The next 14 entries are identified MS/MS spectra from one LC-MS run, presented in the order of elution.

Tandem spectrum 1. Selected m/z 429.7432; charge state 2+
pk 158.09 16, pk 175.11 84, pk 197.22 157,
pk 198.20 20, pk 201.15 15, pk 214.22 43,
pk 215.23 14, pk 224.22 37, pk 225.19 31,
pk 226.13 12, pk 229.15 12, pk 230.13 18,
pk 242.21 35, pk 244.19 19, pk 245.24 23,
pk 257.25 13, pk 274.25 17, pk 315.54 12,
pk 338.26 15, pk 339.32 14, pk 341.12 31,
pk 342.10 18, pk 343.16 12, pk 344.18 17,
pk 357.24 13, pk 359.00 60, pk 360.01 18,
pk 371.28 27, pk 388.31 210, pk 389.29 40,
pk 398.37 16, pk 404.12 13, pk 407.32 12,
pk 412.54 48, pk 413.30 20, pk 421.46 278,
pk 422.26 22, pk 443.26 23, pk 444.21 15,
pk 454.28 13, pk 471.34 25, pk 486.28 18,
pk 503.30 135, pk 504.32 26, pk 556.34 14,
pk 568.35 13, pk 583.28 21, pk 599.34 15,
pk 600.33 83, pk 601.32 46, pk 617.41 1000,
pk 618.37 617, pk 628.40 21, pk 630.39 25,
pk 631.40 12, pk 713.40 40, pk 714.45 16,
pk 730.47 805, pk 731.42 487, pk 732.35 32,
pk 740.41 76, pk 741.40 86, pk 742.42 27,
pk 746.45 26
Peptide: KINDNVR
Probability correct: 0.99
Fragment annotation:
ion	m/z
y(1)+	175.11
a(2)+	214.22
b(2)-H2O+	224.22
b(2)+	242.21
y(3)-NH3+	371.28
y(3)+	388.31
y(3)+ 13C	389.29
b(4)+	471.34
y(4)+	503.30
y(4)+ 13C	504.32
y(5)-NH3+	600.33
y(5)+	617.41
y(6)-NH3+	713.40
y(6)-NH3+ 13C	714.45
y(6)+	730.47
y(6)+ 13C	731.42

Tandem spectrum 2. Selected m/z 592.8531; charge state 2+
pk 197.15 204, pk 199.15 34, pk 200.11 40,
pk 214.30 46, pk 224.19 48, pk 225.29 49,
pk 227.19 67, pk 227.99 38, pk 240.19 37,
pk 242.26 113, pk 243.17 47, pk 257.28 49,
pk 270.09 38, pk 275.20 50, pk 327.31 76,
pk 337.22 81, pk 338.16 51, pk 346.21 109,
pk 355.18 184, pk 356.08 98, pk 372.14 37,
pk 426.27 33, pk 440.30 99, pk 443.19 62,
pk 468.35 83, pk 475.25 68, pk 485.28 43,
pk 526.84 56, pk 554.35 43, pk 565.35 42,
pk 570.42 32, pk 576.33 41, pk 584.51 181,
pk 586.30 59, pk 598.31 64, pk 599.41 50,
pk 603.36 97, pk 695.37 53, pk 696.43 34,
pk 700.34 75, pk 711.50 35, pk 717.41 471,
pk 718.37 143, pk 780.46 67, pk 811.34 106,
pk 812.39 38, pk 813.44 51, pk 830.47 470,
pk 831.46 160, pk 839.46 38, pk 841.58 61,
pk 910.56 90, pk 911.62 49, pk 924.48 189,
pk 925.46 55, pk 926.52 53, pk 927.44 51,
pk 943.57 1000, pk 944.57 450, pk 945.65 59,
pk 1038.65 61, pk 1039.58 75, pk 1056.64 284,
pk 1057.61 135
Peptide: KILINQEAQK
Probability correct: 0.99
Fragment annotation:
ion	m/z
a(2)+	214.30
b(2)-H2O+	224.19
b(2)-NH3+	225.29
b(2)+	242.26
y(2)-H2O+	257.28
y(2)+	275.20
a(3)+	327.31
b(3)-H2O+	337.22
y(3)+	346.21
b(3)+	355.18
a(4)+	440.30
b(4)+	468.35
y(4)+	475.25
b(5)-NH3+	565.35
y(5)-NH3+	586.30
y(5)+	603.36
y(6)-NH3+	700.34
y(6)+	717.41
y(6)+ 13C	718.37
y(7)-NH3+	813.44
y(7)+	830.47
y(7)+ 13C	831.46
b(7)+	839.46
b(8)+	910.56
b(8)+ 13C	911.62
y(8)+	943.57
y(8)+ 13C	944.57
y(9)-NH3+	1039.58
y(9)+	1056.64
y(9)+ 13C	1057.61

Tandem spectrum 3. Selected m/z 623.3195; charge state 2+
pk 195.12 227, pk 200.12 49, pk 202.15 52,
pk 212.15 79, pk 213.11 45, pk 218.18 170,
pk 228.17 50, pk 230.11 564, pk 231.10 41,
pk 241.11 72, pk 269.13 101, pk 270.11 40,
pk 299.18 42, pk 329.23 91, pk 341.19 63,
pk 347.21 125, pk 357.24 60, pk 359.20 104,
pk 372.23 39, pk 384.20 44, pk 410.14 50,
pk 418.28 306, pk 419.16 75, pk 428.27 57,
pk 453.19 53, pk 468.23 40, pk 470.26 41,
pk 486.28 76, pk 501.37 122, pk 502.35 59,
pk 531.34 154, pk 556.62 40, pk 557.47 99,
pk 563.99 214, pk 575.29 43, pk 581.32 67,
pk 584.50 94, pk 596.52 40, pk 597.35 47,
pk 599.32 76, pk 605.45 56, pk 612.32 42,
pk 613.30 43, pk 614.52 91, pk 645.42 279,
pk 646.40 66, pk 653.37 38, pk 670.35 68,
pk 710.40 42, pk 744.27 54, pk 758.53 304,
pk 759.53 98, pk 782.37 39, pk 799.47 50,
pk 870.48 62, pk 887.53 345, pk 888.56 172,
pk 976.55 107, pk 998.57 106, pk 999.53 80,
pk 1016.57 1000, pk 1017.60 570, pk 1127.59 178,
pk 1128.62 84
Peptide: TQEELNIAEAK
Probability correct: 0.99
Fragment annotation:
ion	m/z
y(2)-H2O+	200.12
a(2)+	202.15
b(2)-H2O+	212.15
y(2)+	218.18
b(2)+	230.11
y(3)-H2O+	329.23
b(3)-H2O+	341.19
y(3)+	347.21
b(3)+	359.20
y(4)+	418.28
y(4)+ 13C	419.16
b(4)-H2O+	470.26
y(5)+	531.34
y(10)-H2O++	563.99
prec-H2O++	614.52
y(6)+	645.42
y(6)+ 13C	646.40
y(7)+	758.53
y(7)+ 13C	759.53
y(8)-NH3+	870.48
y(8)+	887.53
y(8)+ 13C	888.56
y(9)-H2O+	998.57
y(9)+	1016.57
y(9)+ 13C	1017.60
y(10)-NH3+	1127.59
y(10)-NH3+ 13C	1128.62

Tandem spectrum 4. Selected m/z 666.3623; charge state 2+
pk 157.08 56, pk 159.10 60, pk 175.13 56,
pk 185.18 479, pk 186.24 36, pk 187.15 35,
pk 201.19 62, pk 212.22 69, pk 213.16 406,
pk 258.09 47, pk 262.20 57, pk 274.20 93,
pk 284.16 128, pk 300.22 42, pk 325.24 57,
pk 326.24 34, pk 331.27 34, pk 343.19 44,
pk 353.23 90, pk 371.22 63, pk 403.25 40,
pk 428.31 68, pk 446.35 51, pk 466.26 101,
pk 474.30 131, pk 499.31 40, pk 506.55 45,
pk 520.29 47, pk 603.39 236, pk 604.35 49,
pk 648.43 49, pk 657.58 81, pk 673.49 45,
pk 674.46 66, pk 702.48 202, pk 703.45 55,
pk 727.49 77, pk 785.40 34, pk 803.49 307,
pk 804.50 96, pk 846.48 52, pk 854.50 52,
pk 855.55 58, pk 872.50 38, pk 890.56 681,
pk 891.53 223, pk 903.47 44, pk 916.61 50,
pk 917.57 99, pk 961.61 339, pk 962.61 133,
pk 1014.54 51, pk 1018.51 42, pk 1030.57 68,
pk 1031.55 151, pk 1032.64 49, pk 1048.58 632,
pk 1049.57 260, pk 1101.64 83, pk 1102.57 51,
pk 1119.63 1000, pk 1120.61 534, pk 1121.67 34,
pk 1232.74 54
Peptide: VLASASTVEAEVR
Probability correct: 0.99
Fragment annotation:
ion	m/z
y(1)-H2O+	157.08
y(1)+	175.13
a(2)+	185.18
b(2)+	213.16
y(2)+	274.20
b(3)+	284.16
b(4)-H2O+	353.23
b(4)+	371.22
y(3)+	403.25
y(4)+	474.30
y(5)+	603.39
y(5)+ 13C	604.35
prec-H2O++	657.58
y(6)+	702.48
y(6)+ 13C	703.45
y(7)-H2O+	785.40
y(7)+	803.49
y(7)+ 13C	804.50
y(8)-H2O+	872.50
y(8)+	890.56
y(8)+ 13C	891.53
y(9)+	961.61
y(9)+ 13C	962.61
y(10)-NH3+	1031.55
y(10)-NH3+ 13C	1032.64
y(10)+	1048.58
y(10)+ 13C	1049.57
y(11)-H2O+	1101.64
y(11)+	1119.63
y(11)+ 13C	1120.61
y(12)+	1232.74

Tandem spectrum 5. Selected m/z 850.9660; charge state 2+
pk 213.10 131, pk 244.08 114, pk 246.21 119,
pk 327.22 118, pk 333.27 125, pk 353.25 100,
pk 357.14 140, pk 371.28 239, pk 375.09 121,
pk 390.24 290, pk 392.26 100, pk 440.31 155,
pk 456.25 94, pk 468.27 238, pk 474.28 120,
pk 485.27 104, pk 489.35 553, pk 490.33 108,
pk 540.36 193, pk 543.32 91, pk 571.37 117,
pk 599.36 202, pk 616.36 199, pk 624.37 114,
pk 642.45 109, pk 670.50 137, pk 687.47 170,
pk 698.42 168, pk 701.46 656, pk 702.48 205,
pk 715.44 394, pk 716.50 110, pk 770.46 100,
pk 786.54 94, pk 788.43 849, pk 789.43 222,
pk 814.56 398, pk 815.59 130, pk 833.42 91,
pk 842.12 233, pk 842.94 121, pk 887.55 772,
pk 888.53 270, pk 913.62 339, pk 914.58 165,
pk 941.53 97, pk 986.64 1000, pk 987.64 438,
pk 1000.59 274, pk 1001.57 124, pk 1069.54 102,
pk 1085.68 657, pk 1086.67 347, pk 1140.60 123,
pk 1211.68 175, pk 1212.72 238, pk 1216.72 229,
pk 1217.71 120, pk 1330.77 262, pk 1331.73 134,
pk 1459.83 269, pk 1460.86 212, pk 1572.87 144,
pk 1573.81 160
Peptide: KLENMVVVSPDVGSVK
Probability correct: 0.99
Fragment annotation:
ion	m/z
y(2)+	246.21
y(3)+	333.27
b(3)-H2O+	353.25
b(3)+	371.28
y(4)+	390.24
b(4)-NH3+	468.27
b(4)+	485.27
y(5)+	489.35
y(5)+ 13C	490.33
y(11)++	543.32
b(5)-NH3+	599.36
b(5)+	616.36
a(6)+	687.47
b(6)-NH3+	698.42
y(7)+	701.46
y(7)+ 13C	702.48
b(6)+	715.44
b(6)+ 13C	716.50
y(8)-H2O+	770.46
a(7)+	786.54
y(8)+	788.43
y(8)+ 13C	789.43
b(7)+	814.56
b(7)+ 13C	815.59
prec-H2O++	842.12
y(9)+	887.55
y(9)+ 13C	888.53
b(8)+	913.62
b(8)+ 13C	914.58
y(10)+	986.64
y(10)+ 13C	987.64
b(9)+	1000.59
b(9)+ 13C	1001.57
y(11)+	1085.68
y(11)+ 13C	1086.67
b(11)+	1212.72
y(12)+	1216.72
y(12)+ 13C	1217.71
y(13)+	1330.77
y(13)+ 13C	1331.73
y(14)+	1459.83
y(14)+ 13C	1460.86
y(15)+	1572.87
y(15)+ 13C	1573.81

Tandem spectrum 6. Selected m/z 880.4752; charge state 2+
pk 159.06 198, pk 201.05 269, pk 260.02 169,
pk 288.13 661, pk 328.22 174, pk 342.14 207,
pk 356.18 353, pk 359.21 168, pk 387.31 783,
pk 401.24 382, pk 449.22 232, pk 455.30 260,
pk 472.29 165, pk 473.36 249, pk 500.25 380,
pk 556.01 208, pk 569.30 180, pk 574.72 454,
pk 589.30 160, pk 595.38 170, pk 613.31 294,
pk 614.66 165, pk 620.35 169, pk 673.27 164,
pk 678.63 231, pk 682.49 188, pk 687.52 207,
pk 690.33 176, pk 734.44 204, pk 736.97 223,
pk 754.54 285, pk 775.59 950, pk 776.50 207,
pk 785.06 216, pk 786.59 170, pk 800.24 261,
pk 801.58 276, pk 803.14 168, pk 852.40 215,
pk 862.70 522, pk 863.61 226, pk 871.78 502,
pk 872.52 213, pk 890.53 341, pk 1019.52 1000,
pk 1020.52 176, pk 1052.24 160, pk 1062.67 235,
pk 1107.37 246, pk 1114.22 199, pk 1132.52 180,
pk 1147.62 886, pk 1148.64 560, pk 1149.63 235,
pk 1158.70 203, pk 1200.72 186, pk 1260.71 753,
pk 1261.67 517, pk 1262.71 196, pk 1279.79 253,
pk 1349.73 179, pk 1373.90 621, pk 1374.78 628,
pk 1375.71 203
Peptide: SAEVLLKEDGSTELIR
Probability correct: 0.99
Fragment annotation:
ion	m/z
b(2)+	159.06
a(3)+	260.02
y(2)+ or b(3)+	288.13
a(4)+	359.21
b(4)+	387.31
y(3)+	401.24
a(5)+	472.29
b(5)+	500.25
y(10)++	574.72
b(6)-H2O+	595.38
b(6)+	613.31
y(12)++	687.52
y(13)++ or b(14)++	736.97
y(7)+	775.59
y(7)+ 13C	776.50
y(14)++	801.58
b(8)-H2O+	852.40
prec-H2O++	871.78
y(8)+	890.53
y(9)+	1019.52
y(9)+ 13C	1020.52
y(10)+	1147.62
y(10)+ 13C	1148.64
y(11)+	1260.71
y(11)+ 13C	1261.67
y(12)+	1373.90
y(12)+ 13C	1374.78

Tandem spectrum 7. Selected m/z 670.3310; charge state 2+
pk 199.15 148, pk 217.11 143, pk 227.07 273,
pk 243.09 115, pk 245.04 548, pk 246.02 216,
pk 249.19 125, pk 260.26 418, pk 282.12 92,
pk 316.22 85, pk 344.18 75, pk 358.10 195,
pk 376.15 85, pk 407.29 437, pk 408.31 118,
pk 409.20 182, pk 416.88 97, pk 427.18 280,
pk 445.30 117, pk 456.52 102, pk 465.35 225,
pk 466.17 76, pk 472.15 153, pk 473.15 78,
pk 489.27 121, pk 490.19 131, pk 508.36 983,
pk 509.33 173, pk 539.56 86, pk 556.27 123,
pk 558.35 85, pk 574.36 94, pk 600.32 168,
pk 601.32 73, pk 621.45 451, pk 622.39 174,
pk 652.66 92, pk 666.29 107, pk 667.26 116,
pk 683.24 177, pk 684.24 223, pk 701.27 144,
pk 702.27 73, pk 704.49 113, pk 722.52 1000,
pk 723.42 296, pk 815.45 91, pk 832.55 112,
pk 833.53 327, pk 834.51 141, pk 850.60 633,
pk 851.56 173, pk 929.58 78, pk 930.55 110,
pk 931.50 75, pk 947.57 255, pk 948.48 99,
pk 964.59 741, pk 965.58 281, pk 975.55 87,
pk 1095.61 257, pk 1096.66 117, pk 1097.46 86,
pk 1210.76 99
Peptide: EDMNQTITFLK
Probability correct: 0.99
Fragment annotation:
ion	m/z
a(2)+	217.11
b(2)-H2O+	227.07
b(2)+	245.04
y(2)+	260.26
b(3)-H2O+	358.10
b(3)+	376.15
y(3)+	407.29
y(3)+ 13C	408.31
b(4)-H2O+	472.15
b(4)+	490.19
y(4)+	508.36
y(4)+ 13C	509.33
b(5)-H2O+	600.32
y(5)+	621.45
y(5)+ 13C	622.39
b(6)-H2O+	701.27
y(6)-H2O+	704.49
y(6)+	722.52
y(6)+ 13C	723.42
b(7)-NH3+	815.45
y(7)-NH3+	833.53
y(7)-NH3+ 13C	834.51
y(7)+	850.60
y(7)+ 13C	851.56
y(8)-NH3+	947.57
y(8)-NH3+ 13C	948.48
y(8)+	964.59
y(8)+ 13C	965.58
y(9)+	1095.61
y(9)+ 13C	1096.66
y(10)+	1210.76

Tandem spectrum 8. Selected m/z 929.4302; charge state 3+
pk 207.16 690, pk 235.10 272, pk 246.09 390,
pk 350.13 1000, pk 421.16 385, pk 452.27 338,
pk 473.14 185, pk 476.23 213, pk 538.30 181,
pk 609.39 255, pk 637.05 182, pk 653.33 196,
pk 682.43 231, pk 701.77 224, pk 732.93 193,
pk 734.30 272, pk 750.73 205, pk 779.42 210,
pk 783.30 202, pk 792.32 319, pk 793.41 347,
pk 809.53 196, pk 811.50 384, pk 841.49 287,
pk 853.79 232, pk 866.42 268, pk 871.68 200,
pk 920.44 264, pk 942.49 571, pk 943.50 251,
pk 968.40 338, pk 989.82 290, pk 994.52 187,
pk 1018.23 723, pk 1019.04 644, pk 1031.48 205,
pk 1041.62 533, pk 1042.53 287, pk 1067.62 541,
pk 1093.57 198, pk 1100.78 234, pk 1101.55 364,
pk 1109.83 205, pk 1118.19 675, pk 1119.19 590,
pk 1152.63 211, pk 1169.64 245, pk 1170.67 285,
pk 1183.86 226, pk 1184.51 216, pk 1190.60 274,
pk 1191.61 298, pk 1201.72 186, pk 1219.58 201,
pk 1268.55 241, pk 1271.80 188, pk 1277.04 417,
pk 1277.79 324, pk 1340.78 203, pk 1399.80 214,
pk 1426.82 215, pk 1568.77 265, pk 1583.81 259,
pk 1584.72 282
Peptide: AYDAMTVGTGNHAASAVQVMEETYAAK
Probability correct: 0.99
Fragment annotation:
ion	m/z
a(2)+	207.16
b(2)+	235.10
b(3)+	350.13
b(4)+	421.16
y(4)+	452.27
b(6)+	653.33
y(6)+	682.43
b(7)-H2O+	734.30
y(7)-H2O+	793.41
b(17)++ or b(8)+	809.53
y(7)+	811.50
y(16)++	853.79
y(8)+	942.49
y(8)+ 13C	943.50
y(19)++	989.82
y(20)++	1018.23
y(9)+	1041.62
y(9)+ 13C	1042.53
y(21)++	1067.62
y(22)++	1118.19
y(10)-NH3+	1152.63
y(10)+	1169.64
y(23)++	1183.86
a(12)+	1190.60
y(24)++	1219.58
y(11)+	1268.55
y(25)++	1277.04
y(13)+	1426.82
y(15)+	1568.77

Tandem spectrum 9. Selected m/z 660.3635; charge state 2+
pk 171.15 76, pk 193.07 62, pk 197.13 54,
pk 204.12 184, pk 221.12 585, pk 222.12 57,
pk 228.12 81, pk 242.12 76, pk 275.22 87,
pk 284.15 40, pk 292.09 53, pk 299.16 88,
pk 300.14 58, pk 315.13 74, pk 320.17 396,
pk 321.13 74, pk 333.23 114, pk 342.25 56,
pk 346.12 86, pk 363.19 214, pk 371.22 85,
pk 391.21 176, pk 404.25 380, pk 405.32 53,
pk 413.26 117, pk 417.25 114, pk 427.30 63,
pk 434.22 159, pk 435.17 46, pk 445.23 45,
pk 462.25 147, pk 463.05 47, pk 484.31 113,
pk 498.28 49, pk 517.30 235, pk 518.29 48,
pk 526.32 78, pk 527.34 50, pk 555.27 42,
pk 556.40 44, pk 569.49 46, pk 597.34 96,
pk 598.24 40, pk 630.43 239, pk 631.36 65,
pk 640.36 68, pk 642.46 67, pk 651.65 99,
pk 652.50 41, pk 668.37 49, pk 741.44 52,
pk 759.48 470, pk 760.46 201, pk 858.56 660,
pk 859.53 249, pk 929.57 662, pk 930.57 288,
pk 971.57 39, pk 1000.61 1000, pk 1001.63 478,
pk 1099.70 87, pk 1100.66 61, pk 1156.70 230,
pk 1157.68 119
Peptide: YGVAAVELIAEGK
Probability correct: 0.99
Fragment annotation:
ion	m/z
a(2)+	193.07
y(2)+	204.12
b(2)+	221.12
y(3)-H2O+	315.13
b(3)+	320.17
y(3)+	333.23
a(4)+	363.19
y(7)-H2O++	371.22
b(4)+	391.21
y(4)+	404.25
y(4)+ 13C	405.32
a(5)+	434.22
b(5)-NH3+	445.23
b(5)+	462.25
y(5)+	517.30
y(5)+ 13C	518.29
y(6)+	630.43
y(6)+ 13C	631.36
prec-H2O++	651.65
y(7)-H2O+	741.44
y(7)+	759.48
y(7)+ 13C	760.46
y(8)+	858.56
y(8)+ 13C	859.53
y(9)+	929.57
y(9)+ 13C	930.57
y(10)+	1000.61
y(10)+ 13C	1001.63
y(11)+	1099.70
y(11)+ 13C	1100.66
y(12)+	1156.70
y(12)+ 13C	1157.68

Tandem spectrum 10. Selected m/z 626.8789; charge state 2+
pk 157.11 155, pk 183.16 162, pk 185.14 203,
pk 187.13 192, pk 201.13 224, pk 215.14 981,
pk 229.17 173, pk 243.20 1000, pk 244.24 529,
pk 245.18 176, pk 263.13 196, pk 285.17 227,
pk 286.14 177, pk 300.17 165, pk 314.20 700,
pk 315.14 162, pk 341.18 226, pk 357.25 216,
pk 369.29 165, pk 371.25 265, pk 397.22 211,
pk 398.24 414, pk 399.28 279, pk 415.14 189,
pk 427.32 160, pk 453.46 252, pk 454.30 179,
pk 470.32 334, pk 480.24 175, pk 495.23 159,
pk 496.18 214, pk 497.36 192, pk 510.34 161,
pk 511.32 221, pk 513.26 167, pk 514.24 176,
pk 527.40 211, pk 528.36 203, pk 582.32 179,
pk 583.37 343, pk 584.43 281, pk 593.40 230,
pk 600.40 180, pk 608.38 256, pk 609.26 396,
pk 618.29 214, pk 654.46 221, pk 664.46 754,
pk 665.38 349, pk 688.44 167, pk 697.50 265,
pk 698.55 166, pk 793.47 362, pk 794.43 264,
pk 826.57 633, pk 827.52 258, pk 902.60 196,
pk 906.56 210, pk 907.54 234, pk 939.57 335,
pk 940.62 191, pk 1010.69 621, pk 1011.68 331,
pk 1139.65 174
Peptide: LEAIEIQVLPK
Probability correct: 0.99
Fragment annotation:
ion	m/z
a(2)+	215.14
b(2)+	243.20
y(2)+	244.24
b(3)+	314.20
y(3)+	357.25
b(4)+	427.32
y(8)++	470.32
y(5)+	584.43
y(6)+	697.50
y(7)+	826.57
y(7)+ 13C	827.52
y(8)+	939.57
y(8)+ 13C	940.62
y(9)+	1010.69
y(9)+ 13C	1011.68
y(10)+	1139.65

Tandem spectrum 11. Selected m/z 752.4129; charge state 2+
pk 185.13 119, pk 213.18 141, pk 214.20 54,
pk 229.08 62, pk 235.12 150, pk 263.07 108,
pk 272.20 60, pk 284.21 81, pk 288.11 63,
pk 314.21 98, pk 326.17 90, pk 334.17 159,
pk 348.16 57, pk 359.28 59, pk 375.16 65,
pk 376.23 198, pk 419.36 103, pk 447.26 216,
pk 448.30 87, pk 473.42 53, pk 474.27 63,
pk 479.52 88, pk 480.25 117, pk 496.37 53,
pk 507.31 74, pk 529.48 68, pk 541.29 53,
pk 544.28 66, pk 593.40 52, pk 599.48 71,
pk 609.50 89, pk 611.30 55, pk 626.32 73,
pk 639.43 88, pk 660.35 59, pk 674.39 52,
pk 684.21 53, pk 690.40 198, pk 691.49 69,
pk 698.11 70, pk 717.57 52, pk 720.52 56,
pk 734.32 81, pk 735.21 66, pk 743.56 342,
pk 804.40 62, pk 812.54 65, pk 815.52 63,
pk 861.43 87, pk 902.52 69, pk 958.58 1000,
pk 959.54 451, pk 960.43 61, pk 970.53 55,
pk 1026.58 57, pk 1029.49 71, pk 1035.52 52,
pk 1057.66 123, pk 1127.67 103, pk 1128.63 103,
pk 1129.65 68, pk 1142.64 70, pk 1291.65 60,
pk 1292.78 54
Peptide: LVYAVPGNPLFGEK
Probability correct: 0.99
Fragment annotation:
ion	m/z
a(2)+	185.13
b(2)+	213.18
a(3)+	348.16
b(3)+	376.23
a(4)+	419.36
b(4)+	447.26
b(4)+ 13C	448.30
y(4)+	480.25
y(10)++	529.48
y(5)+	593.40
y(6)+	690.40
y(6)+ 13C	691.49
prec-H2O++	743.56
y(7)+	804.40
y(8)+	861.43
y(9)+	958.58
y(9)+ 13C	959.54
y(10)+	1057.66
y(11)+	1128.63
y(11)+ 13C	1129.65
y(12)+	1291.65
y(12)+ 13C	1292.78

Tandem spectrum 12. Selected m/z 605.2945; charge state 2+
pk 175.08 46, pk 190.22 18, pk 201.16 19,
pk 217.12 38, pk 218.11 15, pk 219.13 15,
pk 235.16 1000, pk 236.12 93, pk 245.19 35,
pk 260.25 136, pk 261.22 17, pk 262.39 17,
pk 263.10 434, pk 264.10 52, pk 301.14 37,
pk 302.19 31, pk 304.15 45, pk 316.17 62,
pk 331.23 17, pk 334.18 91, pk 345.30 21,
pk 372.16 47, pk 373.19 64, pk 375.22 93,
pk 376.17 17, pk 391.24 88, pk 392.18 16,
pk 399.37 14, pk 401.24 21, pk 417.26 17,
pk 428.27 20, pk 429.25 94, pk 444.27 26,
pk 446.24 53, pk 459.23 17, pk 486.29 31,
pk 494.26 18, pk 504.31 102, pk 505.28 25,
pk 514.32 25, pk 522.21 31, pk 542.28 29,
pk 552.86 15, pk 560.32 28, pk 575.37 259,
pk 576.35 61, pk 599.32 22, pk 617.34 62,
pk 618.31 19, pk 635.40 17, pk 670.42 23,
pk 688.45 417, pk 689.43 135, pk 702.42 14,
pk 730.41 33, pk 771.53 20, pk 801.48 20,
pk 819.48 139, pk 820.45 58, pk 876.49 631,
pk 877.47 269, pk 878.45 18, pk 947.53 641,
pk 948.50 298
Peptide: DFAGMLAEDIK
Probability correct: 0.99
Fragment annotation:
ion	m/z
a(2)+	235.16
b(2)-H2O+	245.19
y(2)+	260.25
b(2)+	263.10
b(3)-H2O+	316.17
b(3)+	334.18
b(4)-H2O+	373.19
y(3)+	375.22
y(3)+ 13C	376.17
b(4)+	391.24
b(4)+ 13C	392.18
y(4)-H2O+	486.29
y(4)+	504.31
y(4)+ 13C	505.28
b(5)+	522.21
y(5)+	575.37
y(5)+ 13C	576.35
b(6)-H2O+	617.34
b(6)-H2O+ 13C	618.31
y(6)-H2O+	670.42
y(6)+	688.45
y(6)+ 13C	689.43
y(7)-H2O+	801.48
y(7)+	819.48
y(7)+ 13C	820.45
y(8)+	876.49
y(8)+ 13C	877.47
y(9)+	947.53
y(9)+ 13C	948.50

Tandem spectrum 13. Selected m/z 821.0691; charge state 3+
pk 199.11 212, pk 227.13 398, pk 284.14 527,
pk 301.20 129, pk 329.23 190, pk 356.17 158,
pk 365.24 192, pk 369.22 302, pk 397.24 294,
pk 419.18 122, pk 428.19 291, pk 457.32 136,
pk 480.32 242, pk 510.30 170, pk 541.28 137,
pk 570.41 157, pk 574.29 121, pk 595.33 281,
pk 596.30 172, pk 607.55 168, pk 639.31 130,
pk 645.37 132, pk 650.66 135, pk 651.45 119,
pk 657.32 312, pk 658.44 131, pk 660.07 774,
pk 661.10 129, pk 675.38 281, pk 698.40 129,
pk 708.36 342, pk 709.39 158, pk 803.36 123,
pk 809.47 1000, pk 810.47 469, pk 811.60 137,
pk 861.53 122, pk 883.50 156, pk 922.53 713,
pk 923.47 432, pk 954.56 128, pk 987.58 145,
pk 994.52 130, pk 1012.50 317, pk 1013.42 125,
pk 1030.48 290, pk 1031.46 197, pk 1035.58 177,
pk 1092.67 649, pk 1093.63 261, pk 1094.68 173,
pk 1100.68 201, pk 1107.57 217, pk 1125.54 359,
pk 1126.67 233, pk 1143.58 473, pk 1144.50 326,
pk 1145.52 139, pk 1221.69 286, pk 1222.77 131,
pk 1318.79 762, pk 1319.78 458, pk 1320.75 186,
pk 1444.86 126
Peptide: ENDSKTPEELPEGLITIDDFAK
Probability correct: 0.99
Fragment annotation:
ion	m/z
b(2)-NH3+	227.13
y(3)+	365.24
b(4)-H2O+	428.19
y(4)+	480.32
b(5)+	574.29
y(5)+	595.33
b(6)-H2O+	657.32
b(6)-H2O+ 13C	658.44
y(12)++	660.07
b(6)+	675.38
y(6)+	708.36
y(6)+ 13C	709.39
y(7)+	809.47
y(7)+ 13C	810.47
b(8)-H2O+	883.50
y(8)+	922.53
y(8)+ 13C	923.47
b(9)-H2O+	1012.50
b(9)+	1030.48
b(9)+ 13C	1031.46
y(9)+	1035.58
y(10)+	1092.67
y(10)+ 13C	1093.63
y(20)-H2O++	1100.68
b(10)-H2O+	1125.54
b(10)-H2O+ 13C	1126.67
b(10)+	1143.58
b(10)+ 13C	1144.50
y(11)+	1221.69
y(11)+ 13C	1222.77
y(12)+	1318.79
y(12)+ 13C	1319.78

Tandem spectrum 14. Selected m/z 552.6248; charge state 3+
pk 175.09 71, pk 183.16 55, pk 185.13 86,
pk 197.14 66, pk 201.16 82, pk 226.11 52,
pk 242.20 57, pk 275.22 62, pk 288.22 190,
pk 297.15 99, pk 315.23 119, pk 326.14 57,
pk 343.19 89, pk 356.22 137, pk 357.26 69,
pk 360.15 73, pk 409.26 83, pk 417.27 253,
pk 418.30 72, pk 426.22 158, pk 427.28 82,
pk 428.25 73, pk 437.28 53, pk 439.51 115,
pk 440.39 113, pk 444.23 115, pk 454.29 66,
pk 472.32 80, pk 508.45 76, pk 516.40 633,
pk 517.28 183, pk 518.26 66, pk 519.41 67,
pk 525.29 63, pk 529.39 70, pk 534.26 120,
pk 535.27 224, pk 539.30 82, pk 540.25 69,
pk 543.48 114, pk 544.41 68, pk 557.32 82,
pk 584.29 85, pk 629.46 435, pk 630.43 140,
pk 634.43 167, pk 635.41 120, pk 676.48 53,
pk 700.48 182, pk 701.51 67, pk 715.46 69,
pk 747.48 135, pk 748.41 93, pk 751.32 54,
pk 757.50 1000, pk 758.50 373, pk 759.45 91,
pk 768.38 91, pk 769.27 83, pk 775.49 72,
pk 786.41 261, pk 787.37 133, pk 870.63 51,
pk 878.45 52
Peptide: ENAELNDLGALVEIR
Probability correct: 0.99
Fragment annotation:
ion	m/z
y(1)+	175.09
b(2)-H2O+	226.11
y(2)+	288.22
b(3)-H2O+	297.15
b(3)+	315.23
y(3)+	417.27
y(3)+ 13C	418.30
b(4)-H2O+	426.22
b(4)+	444.23
y(4)+	516.40
y(4)+ 13C	517.28
b(5)-H2O+	539.30
b(5)+	557.32
y(5)+	629.46
y(5)+ 13C	630.43
y(6)+	700.48
y(6)+ 13C	701.51
y(7)+	757.50
y(7)+ 13C	758.50
b(7)-H2O+	768.38
b(7)+	786.41
b(7)+ 13C	787.37
y(8)+	870.63

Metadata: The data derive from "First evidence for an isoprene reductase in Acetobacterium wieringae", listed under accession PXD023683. The sample: organism: enrichment culture (Acetobacterium wieringae and Comamonas sp.); material: cells; medium: H2/bicarbonate minimal medium; treatment: no isoprene; time: 10 days. Proteins were proteolysed with trypsin. The instrument was Orbitrap Fusion Lumos, and the fragmentation method was HCD. The fragment scans are low resolution (about ±0.5 m/z).